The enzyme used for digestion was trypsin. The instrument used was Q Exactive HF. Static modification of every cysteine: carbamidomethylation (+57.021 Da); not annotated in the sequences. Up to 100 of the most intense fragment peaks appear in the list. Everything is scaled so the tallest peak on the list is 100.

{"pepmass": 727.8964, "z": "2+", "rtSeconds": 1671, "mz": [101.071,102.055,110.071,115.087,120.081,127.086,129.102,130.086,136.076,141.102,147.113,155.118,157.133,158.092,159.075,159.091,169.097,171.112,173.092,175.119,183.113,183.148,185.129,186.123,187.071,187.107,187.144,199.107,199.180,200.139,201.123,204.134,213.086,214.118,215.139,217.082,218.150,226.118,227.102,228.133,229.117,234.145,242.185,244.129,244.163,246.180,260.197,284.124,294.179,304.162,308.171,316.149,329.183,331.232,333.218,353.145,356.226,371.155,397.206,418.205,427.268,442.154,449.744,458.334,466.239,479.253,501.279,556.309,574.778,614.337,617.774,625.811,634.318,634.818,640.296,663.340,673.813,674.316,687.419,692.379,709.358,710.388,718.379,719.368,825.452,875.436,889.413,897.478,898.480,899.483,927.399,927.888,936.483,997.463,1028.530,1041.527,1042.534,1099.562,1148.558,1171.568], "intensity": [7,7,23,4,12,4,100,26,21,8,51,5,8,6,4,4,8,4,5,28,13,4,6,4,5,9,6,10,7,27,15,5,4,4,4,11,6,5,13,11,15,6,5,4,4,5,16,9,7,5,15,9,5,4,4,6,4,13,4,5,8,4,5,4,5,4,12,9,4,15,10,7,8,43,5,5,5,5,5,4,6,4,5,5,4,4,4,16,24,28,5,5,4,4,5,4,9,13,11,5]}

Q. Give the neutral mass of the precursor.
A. 1453.778 Da, i.e. (m/z − 1.00728) × 2.

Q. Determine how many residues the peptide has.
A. Number of residues: 14.

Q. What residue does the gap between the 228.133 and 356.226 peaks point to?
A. With a residue mass of 128.095, lysine (K) matches the gap of 128.093.

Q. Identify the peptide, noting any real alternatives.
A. NLKAQ[Deamidated]PDGGDVVLK 99%

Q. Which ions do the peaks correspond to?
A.
129.102: y1-H2O
130.086: y1-NH3
147.113: y1
200.139: a2
228.133: b2
242.185: y2-H2O
260.197: y2
329.183: internal-KAQ[Deamidated]
356.226: b3
427.268: b4
442.154: internal-PDGGD
458.334: y4
556.309: b5
614.337: y12++
899.483: y9
997.463: b10
1028.530: y10
1099.562: y11

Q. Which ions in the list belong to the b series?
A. b2, b3, b4, b5 and b10.

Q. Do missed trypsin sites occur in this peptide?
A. Number missed: 1, directly after K3.